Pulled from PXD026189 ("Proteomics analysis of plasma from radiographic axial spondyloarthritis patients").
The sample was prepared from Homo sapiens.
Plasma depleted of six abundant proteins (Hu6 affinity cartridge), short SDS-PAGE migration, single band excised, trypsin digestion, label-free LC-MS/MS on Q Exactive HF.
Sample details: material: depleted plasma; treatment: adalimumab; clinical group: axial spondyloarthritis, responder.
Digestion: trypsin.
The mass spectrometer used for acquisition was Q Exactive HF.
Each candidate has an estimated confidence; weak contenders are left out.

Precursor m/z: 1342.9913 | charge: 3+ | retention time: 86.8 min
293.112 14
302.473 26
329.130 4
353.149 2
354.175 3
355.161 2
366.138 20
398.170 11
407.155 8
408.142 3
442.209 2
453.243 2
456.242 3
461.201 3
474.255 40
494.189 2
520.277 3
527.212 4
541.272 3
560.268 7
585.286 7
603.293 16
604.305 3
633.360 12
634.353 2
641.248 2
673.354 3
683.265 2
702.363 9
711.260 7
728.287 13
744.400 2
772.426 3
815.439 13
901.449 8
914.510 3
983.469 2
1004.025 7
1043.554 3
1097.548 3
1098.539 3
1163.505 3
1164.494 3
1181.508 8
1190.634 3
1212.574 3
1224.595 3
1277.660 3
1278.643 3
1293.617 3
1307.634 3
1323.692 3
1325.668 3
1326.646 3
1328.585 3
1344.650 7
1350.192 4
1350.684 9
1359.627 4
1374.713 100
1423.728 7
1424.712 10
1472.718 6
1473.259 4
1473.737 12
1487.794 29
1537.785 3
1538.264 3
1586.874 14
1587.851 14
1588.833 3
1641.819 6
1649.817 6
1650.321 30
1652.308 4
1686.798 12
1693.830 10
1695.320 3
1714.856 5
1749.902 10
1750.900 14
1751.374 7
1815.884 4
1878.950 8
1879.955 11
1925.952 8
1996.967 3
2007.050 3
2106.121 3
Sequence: AYYENSPQQ[Deamidated]VFSTEFEVKEYVLPSFEVIVEPTEK (65%); else AYYENSPQ[Deamidated]QVFSTEFEVKEYVLPSFEVIVEPTEK (30%)
Same sequence; the site is what is uncertain.
Protein: Complement C3 (C3, P01024)
Taxon: Homo sapiens
Precursor neutral mass: 4025.952 Da
Peak identities (first sequence): 293.112: internal YE; 355.161: internal PQQ[Deamidated]; 398.170: b3; 407.155: internal YEN; 456.242: y4-18; 461.201: internal PSFE; 474.255: y4; 494.189: internal YENS; 520.277: internal VKEY; 527.212: b4; 560.268: internal PSFEV; 585.286: y5-18; 603.293: y5; 641.248: b5; 673.354: internal PSFEVI; 702.363: y6; 711.260: b6-17; 728.287: b6; 744.400: y13^2; 815.439: y7; 914.510: y8; 1004.025: y17^2; 1043.554: y9; 1163.505: b10-18; 1164.494: b10-17; 1181.508: b10; 1190.634: y10; 1277.660: y11; 1328.585: b11; 1350.192: y23^2; 1350.684: y23^2 iso1; 1374.713: y12; 1423.728: y24^2; 1473.259: y25^2; 1487.794: y13; 1537.785: y26^2; 1586.874: y14; 1641.819: y28-17^2; 1650.321: y28^2; 1693.830: y29^2; 1749.902: y15; 1750.900: y30^2; 1878.950: y16; 1879.955: y16 iso1; 2007.050: y17; 2106.121: y18